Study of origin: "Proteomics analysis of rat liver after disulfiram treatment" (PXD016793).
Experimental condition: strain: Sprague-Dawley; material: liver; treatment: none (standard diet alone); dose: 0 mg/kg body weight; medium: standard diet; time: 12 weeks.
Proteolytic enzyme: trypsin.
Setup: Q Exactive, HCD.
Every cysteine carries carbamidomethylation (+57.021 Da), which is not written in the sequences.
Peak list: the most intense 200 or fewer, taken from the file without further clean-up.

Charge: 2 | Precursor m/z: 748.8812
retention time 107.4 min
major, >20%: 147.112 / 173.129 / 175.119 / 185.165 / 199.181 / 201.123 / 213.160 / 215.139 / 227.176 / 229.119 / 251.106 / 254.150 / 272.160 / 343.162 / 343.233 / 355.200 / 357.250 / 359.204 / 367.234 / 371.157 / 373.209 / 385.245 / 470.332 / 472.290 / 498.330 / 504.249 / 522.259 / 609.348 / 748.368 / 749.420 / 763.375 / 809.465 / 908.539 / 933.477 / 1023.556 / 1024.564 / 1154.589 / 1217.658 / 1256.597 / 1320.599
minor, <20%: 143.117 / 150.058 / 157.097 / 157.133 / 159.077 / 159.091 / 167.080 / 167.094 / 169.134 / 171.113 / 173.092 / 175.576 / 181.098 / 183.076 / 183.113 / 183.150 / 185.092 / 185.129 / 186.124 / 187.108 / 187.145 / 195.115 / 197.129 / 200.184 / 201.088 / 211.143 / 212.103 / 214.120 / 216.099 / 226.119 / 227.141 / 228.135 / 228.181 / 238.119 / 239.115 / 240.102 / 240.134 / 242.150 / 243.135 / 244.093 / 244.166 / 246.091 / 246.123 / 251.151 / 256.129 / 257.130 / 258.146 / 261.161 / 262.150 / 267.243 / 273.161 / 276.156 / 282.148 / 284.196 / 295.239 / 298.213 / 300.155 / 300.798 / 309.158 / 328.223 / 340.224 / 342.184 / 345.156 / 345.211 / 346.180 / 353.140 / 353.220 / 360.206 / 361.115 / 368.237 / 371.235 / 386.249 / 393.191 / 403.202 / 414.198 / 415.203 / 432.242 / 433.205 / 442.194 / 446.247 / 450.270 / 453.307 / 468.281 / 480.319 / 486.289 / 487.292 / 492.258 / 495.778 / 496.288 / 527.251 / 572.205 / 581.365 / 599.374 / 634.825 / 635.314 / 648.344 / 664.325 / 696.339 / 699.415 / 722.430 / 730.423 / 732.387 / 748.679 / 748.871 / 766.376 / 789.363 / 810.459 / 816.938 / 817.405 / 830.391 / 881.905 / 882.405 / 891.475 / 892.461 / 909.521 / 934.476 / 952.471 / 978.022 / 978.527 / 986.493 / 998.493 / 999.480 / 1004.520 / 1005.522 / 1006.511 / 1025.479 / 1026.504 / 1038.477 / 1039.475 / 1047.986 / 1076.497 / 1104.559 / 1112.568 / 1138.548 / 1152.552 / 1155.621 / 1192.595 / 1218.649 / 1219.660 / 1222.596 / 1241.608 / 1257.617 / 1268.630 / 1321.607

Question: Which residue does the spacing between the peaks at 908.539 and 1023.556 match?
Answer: For a gap of 115.017, the match is aspartate (D), with residue mass 115.027.

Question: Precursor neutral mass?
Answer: Using (m/z − 1.00728) × 2, the mass is 1495.748 Da.

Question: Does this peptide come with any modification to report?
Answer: Negative.

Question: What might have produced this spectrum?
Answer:
1. DLNMDVSLHLPSR: 0.99

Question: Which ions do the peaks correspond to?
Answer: 359.20 (y3), 201.12 (a2), 1023.56 (y9), 809.47 (y7), 175.12 (y1), 343.16 (b3), 472.29 (y4), 229.12 (b2), 609.35 (y5), 908.54 (y8), 1024.56 (y9 iso1), 1154.59 (y10), 1025.48 (b9), 1138.55 (b10), 361.12 (internal NMD), 1268.63 (y11), 722.43 (y6), 572.21 (b5-NH3), 634.83 (y11^2), 360.21 (y3 iso1), 262.15 (y2), 342.18 (y3-NH3)
Likely interfering peptide: GVGAVKENDEIEAGIDGVVSMR, 3+, precursor 749.04. Ions: 157.10 (b2), 214.12 (b3), 393.19 (y3), 492.26 (y4), 763.38 (y7), 999.48 (b10), 1004.52 (y10), 1241.61 (b12)